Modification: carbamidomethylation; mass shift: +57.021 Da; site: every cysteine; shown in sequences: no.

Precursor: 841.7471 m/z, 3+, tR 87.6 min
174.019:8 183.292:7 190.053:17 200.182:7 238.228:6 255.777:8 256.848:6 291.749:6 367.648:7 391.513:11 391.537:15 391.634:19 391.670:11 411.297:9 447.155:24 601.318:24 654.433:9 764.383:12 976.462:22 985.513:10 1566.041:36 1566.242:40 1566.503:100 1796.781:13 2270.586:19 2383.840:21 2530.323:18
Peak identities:
ion	m/z
y5+	601.318
y6+	764.383
y8+	976.462
b1+	190.053
b4+	447.155
Ranking:
1. (+42.01)-M(+15.99)EAGLLVSAQTLQFPDYPDIEK: 0.60
2. something else: 0.40
Observed mass: 2522.219 Da

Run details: This one is from Schistosoma mansoni. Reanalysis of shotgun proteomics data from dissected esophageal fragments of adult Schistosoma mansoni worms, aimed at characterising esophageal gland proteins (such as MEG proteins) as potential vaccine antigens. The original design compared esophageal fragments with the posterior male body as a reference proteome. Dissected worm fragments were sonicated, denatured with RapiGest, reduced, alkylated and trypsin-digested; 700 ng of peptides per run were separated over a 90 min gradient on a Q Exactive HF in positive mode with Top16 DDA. Sample conditions: material: esophageal fragment of adult worm; time: adult, 45 days after mouse infection. The digesting enzyme was trypsin. The instrument in this experiment was Q Exactive HF.